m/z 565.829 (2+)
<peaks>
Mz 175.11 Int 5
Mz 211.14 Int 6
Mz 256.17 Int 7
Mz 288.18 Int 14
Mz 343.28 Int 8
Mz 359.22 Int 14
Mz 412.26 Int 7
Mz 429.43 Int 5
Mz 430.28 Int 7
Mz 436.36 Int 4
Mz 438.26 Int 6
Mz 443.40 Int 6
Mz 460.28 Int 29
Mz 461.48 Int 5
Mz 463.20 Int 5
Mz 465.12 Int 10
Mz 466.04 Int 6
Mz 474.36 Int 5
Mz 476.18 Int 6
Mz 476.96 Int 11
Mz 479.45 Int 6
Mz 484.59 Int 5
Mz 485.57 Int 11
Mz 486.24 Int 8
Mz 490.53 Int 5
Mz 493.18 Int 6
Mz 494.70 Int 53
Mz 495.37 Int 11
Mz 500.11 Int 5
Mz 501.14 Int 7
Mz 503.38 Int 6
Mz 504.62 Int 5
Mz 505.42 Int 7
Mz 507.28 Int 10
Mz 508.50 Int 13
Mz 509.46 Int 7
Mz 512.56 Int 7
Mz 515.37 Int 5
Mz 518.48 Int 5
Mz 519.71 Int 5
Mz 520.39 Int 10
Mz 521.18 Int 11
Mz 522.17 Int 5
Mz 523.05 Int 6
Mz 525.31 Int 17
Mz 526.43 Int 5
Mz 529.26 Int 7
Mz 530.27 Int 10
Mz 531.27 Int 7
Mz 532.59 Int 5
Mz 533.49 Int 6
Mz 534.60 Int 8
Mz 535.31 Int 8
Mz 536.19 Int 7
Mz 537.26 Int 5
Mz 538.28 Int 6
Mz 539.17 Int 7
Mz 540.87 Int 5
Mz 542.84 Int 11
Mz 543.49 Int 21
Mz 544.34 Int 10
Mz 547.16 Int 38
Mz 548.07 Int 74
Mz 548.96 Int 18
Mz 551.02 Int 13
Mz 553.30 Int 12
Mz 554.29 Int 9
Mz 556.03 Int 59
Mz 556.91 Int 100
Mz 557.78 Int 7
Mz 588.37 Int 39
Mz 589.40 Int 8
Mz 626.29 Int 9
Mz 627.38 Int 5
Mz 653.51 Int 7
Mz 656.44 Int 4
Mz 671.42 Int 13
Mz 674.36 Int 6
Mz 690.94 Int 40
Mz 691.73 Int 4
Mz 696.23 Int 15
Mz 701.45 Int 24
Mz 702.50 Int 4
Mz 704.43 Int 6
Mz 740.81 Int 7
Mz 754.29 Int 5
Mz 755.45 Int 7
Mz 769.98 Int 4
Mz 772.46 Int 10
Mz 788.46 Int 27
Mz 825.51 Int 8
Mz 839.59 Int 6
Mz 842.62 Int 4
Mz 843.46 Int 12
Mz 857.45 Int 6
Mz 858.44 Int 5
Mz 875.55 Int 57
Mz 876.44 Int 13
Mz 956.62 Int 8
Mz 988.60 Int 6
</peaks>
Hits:
  AAISSLQTALR (0.99)
Calculated mass: 1129.6455 Da
Matched intensity: 43%
Bond coverage: 10 of 10
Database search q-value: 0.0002
Observed mass: 1129.643 Da
Marked peaks:
175.11	y1
288.18	y2
359.22	y3
460.28	y4
588.37	y5
701.45	y6
788.46	y7
875.55	y8
988.60	y9
494.70	y9^2
530.27	y10^2
256.17	b3
343.28	b4
430.28	b5
671.42	b7
772.46	b8
843.46	b9
956.62	b10
857.45	y8-18
412.26	b5-18
525.31	b6-18
755.45	b8-17
825.51	b9-18
515.37	a6
556.91	p-18^2
526.43	b6-18+i
589.40	y5+i
702.50	y6+i
876.44	y8+i

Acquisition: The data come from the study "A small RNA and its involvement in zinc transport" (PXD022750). This one is from Haloferax volcanii. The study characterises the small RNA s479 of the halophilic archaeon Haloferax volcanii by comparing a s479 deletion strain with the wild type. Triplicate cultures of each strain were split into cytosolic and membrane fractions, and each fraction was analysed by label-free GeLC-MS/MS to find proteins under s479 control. Conditions of this sample: strain: H66; genotype: wild type; material: cells; extract: cytosolic fraction; medium: Hv-Ca medium with uracil; time: exponential phase (OD650 0.6-0.74). Proteins were proteolysed with trypsin. Fragment spectra were generated by CID and measured on LTQ Orbitrap Velos. The fragment scans are low resolution (about ±0.5 m/z).